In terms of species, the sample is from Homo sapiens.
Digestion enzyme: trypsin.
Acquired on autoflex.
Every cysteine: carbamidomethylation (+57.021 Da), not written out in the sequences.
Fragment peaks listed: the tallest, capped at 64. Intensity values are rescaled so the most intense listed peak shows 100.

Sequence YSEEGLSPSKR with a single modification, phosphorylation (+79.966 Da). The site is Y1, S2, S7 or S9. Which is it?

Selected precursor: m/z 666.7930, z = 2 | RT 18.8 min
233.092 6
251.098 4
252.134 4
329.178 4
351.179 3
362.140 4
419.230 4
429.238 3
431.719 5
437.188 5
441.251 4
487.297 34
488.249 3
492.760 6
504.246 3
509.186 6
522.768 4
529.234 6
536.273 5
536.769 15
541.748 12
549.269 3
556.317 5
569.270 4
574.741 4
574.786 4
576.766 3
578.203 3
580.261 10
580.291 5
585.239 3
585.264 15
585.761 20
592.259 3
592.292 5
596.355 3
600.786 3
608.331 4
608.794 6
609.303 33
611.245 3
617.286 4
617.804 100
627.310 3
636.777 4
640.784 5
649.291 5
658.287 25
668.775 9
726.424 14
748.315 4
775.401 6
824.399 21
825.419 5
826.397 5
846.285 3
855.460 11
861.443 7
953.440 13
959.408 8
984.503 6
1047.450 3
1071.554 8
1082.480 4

The modified site is S7, giving YSEEGLS[+79.9663]PSKR. Take y(4) at 487.297 and b(7) at 846.285: this evidence fits S7 and not S9. Ion evidence (y(9)²⁺ at 541.748, y(7) at 824.399 and y(8) at 953.440) fits S7, not S2. Evidence: y(10)²⁺ at 585.264, y(7) at 824.399 and y(8) at 953.440. Fits S7. Does not fit Y1.

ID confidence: 0.99
Fragment matches:
mz,ion
233.09,b(2)-H2O
251.10,b(2)
362.14,b(3)-H2O
487.30,y(4)
492.76,y(9)-H3PO4²⁺
509.19,b(4)
536.27,y(10)-H3PO4²⁺
541.75,y(9)²⁺
556.32,y(5)-H3PO4
585.26,y(10)²⁺
585.76,y(10)²⁺+i
617.80,p-H3PO4²⁺
658.29,p-NH3²⁺
726.42,y(7)-H3PO4
748.32,b(7)-H3PO4
824.40,y(7)
846.29,b(7)
855.46,y(8)-H3PO4
953.44,y(8)
984.50,y(9)-H3PO4
1071.55,y(10)-H3PO4
1082.48,y(9)